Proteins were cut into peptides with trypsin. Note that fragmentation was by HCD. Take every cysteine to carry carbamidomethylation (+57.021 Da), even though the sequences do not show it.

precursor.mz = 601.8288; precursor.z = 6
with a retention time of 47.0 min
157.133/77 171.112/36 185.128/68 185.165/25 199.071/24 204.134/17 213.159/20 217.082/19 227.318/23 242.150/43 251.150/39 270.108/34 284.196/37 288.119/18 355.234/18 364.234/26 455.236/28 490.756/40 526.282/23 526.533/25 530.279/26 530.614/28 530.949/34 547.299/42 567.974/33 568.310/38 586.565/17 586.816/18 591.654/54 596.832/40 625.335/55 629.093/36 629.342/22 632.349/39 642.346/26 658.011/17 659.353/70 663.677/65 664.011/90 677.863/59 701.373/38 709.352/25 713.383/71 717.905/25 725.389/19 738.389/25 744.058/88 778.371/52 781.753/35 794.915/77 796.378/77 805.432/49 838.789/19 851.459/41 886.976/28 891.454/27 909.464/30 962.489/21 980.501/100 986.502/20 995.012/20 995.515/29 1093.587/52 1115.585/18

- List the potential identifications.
  LHLETDSLALVALGALDTALYAAGSKSHKPLNMGK (confidence 99%)

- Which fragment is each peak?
  y2 (204.13), y6 (659.35), y12^2+ (642.35), y13^2+ (677.86), y14^2+ (713.38), y15^2+ (794.92), y15^3+ (530.28), y16^2+ (851.46), y16^3+ (567.97), y17^2+ (886.98), y17^3+ (591.65), y18^3+ (625.34), y19^2+ (995.01), y19^3+ (663.68), y20^3+ (701.37), y22^2+ (1115.59), y22^3+ (744.06), y23^3+ (781.75), y24^3+ (805.43), b2 (251.15), b3 (364.23), b6 (709.35), b7 (796.38), b8 (909.46), b8^2+ (455.24), b9 (980.50), b9^2+ (490.76), b10 (1093.59), b10^2+ (547.30), b11^2+ (596.83), b12^2+ (632.35), y19-NH3^2+ (986.50), b7-H2O (778.37), b8-H2O (891.45), b9-H2O (962.49), internal LA-CO (157.13), internal VA (171.11), internal LA (185.13), internal LV-CO (185.17), internal TD-H2O (199.07), internal LV (213.16), internal TD (217.08), internal ALG (242.15), internal DTA-H2O (270.11), internal ALV (284.20), internal DTA (288.12), internal ALVA (355.23), y15^3+ isotope (530.61), y15^3+ 2nd isotope (530.95), y16^3+ isotope (568.31), y19^3+ isotope (664.01), y19^2+ isotope (995.52)

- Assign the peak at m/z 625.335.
  That peak, m/z 625.335, is y18^3+: the last 18 residues (TALYAAGSKSHKPLNMGK), charge 3+.

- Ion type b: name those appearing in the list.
  b2, b3, b6, b7, b8, b9, b10, b11 and b12.